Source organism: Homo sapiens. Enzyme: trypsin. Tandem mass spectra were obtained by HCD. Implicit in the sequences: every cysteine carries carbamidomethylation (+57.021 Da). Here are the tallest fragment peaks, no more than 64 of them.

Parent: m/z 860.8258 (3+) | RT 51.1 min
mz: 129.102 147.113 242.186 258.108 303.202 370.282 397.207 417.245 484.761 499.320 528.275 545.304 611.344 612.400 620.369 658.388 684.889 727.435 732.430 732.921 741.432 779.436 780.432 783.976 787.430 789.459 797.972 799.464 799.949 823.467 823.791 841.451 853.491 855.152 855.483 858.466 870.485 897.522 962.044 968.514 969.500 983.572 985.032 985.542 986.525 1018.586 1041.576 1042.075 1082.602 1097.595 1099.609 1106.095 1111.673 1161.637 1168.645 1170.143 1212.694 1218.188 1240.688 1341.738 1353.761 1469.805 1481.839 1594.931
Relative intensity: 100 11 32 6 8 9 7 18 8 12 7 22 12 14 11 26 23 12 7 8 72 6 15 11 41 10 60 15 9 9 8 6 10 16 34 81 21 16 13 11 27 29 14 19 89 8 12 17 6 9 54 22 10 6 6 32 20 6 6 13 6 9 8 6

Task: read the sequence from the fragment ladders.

The precursor sits at m/z 860.8258 with charge 3+, so the neutral mass is 2579.456 Da.

y series | from C-terminus | start H2O + H+ (19.018):
y1 147.113: +128.095 = K
y? 303.202: +156.089 = possibly R, or G + V (order not shown)
y? 417.245: +114.043 = N
y? 545.304: +128.059 = Q
y? 658.388: +113.084 = L/I
y? 787.430: +129.042 = E
y? 858.466: +71.036 = A
y? 986.525: +128.059 = Q
y? 1099.609: +113.084 = L/I
y? 1212.694: +113.085 = L/I
y? 1341.738: +129.044 = E
y? 1469.805: +128.067 = Q
Gap from the last y ion to MH+: 1110.66 = residues not identified by this step

b series, read from the N-terminus, starting from a proton (1.007):
b2 242.186: +241.179 = possibly K + L/I (order not shown)
b3 370.282: +128.096 = K
b4 499.320: +129.038 = E
b? 870.485: +371.165 = residues not identified by this step
b? 983.572: +113.087 = L/I
b? 1111.673: +128.101 = K
b? 1594.931: +483.258 = residues not identified by this step

The steps fix <gap 241.179>KE<gap 371.165>LKQELLQAELQN<gap 156.089>K, where a mass stands for residues that they leave open. Mass does not tell L from I, so L stands for either.

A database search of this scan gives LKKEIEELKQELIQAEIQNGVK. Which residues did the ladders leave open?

241.179: LK, 241.179 by calculation
371.165: IEE, 371.169 by calculation
156.089: GV, 156.090 by calculation
Its calculated mass is 2579.453 Da, and the precursor gives 2579.456.

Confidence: very high, 99%
Peak identities: {"y1-18": 129.102, "y1": 147.113, "b2": 242.186, "int(QE)": 258.108, "y3": 303.202, "b3": 370.282, "y4": 417.245, "y9-18^2": 484.761, "b4": 499.320, "y5-17": 528.275, "y5": 545.304, "b10^2": 620.369, "y6": 658.388, "b11^2": 684.889, "b12-18^2": 732.430, "b12-17^2": 732.921, "b12^2": 741.432, "y20^3": 780.432, "y7": 787.430, "b13-17^2": 789.459, "b13^2": 797.972, "b14-17^2": 853.491, "precursor-17^3": 855.152, "precursor-17^3 isotope": 855.483, "y8": 858.466, "b7": 870.485, "b15^2": 897.522, "b16^2": 962.044, "y9-18": 968.514, "y9-17": 969.500, "b8": 983.572, "y17^2": 985.032, "y9": 986.525, "b17^2": 1018.586, "y18^2": 1041.576, "y18^2 isotope": 1042.075, "y10": 1099.609, "y19^2": 1106.095, "b9": 1111.673, "y20-17^2": 1161.637, "y20^2": 1170.143, "y11": 1212.694, "y12": 1341.738, "y13": 1469.805, "b13": 1594.931}